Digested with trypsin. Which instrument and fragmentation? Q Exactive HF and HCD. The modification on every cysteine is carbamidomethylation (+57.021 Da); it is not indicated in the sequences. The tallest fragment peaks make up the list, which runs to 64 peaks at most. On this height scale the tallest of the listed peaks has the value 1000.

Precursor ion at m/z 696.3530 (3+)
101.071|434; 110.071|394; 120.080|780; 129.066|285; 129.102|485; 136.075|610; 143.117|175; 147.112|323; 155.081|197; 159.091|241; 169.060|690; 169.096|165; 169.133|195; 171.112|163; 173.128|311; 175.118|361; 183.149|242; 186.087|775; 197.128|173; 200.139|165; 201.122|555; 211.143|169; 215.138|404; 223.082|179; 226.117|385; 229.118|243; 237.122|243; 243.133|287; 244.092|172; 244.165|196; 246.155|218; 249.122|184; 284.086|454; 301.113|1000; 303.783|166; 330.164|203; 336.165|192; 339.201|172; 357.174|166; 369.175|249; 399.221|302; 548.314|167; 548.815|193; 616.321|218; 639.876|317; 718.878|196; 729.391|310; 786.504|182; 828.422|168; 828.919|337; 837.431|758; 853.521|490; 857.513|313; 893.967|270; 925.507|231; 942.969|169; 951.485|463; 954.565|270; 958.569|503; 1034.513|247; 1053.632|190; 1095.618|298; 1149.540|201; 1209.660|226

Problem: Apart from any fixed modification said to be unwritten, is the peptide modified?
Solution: No reportable modification.

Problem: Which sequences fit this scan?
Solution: GQDISETFNHTNGLTLIAR, probability 99%

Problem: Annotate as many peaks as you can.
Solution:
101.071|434 [immonium Q]; 110.071|394 [immonium H]; 120.080|780 [immonium F]; 129.066|285 [n/a]; 129.102|485 [n/a]; 136.075|610 [n/a]; 143.117|175 [internal GL-28]; 147.112|323 [n/a]; 155.081|197 [n/a]; 159.091|241 [n/a]; 169.060|690 [b2-17]; 169.096|165 [n/a]; 169.133|195 [n/a]; 171.112|163 [internal GL]; 173.128|311 [internal IS-28]; 175.118|361 [y1]; 183.149|242 [n/a]; 186.087|775 [b2]; 197.128|173 [internal LT-18]; 200.139|165 [n/a]; 201.122|555 [internal IS]; 211.143|169 [n/a]; 215.138|404 [internal LT]; 223.082|179 [n/a]; 226.117|385 [n/a]; 229.118|243 [internal DI]; 237.122|243 [n/a]; 243.133|287 [n/a]; 244.092|172 [internal QD]; 244.165|196 [n/a]; 246.155|218 [y2]; 249.122|184 [internal TF]; 284.086|454 [b3-17]; 301.113|1000 [b3]; 303.783|166 [n/a]; 330.164|203 [internal ISE]; 336.165|192 [n/a]; 339.201|172 [n/a]; 357.174|166 [internal QDI]; 369.175|249 [n/a]; 399.221|302 [n/a]; 548.314|167 [y10(2+)]; 548.815|193 [y10(2+)+i]; 616.321|218 [n/a]; 639.876|317 [n/a]; 718.878|196 [n/a]; 729.391|310 [y13(2+)]; 786.504|182 [n/a]; 828.422|168 [y15-18(2+)]; 828.919|337 [y15-17(2+)]; 837.431|758 [y15(2+)]; 853.521|490 [n/a]; 857.513|313 [y8]; 893.967|270 [y16(2+)]; 925.507|231 [n/a]; 942.969|169 [y17-17(2+)]; 951.485|463 [y17(2+)]; 954.565|270 [n/a]; 958.569|503 [y9]; 1034.513|247 [n/a]; 1053.632|190 [n/a]; 1095.618|298 [y10]; 1149.540|201 [n/a]; 1209.660|226 [y11]

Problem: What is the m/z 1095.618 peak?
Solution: The signal at m/z 1095.618 is annotated y10: the last 10 residues (HTNGLTLIAR), charge 1+.

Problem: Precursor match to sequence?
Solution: The deviation from the calculated m/z of 696.3554 is -3.4 ppm.

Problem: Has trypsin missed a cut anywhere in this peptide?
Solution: No site was missed.

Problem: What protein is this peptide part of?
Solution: Serine/threonine-protein phosphatase (LOC116308487, A0A6P8J538, Actinia tenebrosa), residues 222 to 240.